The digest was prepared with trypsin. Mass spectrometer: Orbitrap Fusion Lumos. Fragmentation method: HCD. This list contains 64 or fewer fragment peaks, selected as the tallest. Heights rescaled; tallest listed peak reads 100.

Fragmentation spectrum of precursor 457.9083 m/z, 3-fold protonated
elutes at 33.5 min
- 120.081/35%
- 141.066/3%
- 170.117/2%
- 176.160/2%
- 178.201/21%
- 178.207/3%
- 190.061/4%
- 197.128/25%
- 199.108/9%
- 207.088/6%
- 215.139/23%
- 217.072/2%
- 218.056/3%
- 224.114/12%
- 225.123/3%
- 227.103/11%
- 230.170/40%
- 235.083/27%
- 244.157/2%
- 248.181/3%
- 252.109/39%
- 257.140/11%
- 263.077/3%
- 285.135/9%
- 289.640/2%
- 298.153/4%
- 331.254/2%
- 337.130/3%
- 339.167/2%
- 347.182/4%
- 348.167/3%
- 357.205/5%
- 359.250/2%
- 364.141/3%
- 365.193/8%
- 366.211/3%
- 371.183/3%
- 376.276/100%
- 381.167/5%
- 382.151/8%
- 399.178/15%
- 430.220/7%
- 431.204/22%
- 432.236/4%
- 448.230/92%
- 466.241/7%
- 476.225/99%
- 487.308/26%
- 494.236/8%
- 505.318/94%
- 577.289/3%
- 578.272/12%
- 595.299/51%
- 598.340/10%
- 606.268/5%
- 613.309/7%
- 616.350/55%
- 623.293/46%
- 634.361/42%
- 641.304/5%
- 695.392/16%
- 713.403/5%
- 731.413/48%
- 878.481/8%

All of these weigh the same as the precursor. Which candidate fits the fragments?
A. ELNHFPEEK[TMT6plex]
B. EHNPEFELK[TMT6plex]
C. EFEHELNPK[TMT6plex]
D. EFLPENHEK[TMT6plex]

Option A.

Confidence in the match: 99%
Fragment matches:
376.276	y1
476.225	b4-H2O
505.318	y2
616.350	y3-H2O
731.413	y4
623.293	b5-H2O
634.361	y3
230.170	tag ion
252.109	NH internal
120.081	imm(F)
487.308	y2-H2O
215.139	a2
399.178	NHF internal
224.114	NH-CO internal
227.103	PE internal
257.140	HF-CO internal
199.108	PE-CO internal
285.135	HF internal
494.236	b4
878.481	y5
365.193	LNH internal
466.241	a4
613.309	a5
357.205	y4-H2O^2
713.403	y4-H2O
641.304	b5
366.211	y4^2
225.123	b2-H2O
359.250	y1-NH3
339.167	b3-H2O
244.157	y2-H2O^2